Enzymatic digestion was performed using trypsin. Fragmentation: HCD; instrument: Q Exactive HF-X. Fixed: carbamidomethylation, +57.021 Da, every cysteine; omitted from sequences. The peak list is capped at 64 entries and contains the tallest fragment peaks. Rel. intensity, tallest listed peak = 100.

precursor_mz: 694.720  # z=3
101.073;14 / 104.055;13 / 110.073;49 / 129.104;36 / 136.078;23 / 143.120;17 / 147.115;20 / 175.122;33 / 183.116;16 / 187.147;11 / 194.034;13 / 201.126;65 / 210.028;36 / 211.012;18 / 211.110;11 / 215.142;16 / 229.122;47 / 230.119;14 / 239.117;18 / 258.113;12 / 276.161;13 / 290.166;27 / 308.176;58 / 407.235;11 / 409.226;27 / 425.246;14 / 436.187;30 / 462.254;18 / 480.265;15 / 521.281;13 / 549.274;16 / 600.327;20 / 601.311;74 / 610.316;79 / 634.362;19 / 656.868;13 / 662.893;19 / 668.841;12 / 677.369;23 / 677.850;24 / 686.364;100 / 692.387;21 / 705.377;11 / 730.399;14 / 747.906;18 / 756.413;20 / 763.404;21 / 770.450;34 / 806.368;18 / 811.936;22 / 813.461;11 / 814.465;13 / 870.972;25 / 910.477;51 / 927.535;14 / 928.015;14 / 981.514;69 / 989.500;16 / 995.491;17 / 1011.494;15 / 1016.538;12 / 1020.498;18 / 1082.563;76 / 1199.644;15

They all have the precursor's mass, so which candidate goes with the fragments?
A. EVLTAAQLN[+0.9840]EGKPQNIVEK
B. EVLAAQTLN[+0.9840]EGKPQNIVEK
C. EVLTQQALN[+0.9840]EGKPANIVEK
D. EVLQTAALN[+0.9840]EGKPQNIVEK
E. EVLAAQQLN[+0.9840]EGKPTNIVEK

C (EVLTQQALN[+0.9840]EGKPANIVEK). A count of matched b and y ions gives 4 for A, 4 for B, 10 for C, 5 for D and 3 for E.

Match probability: 95%
Peak labels: 147.115 y1, 276.161 y2, 770.450 y7, 1199.644 y11, 600.327 y11^2, 656.868 y12^2, 692.387 y13^2, 756.413 y14^2, 870.972 y16^2, 229.122 b2, 705.377 b13^2, 129.104 y1-18, 747.906 y14-17^2, 811.936 y15-17^2, 211.110 b2-18, 425.246 b4-18, 201.126 a2, 101.073 imm(Q)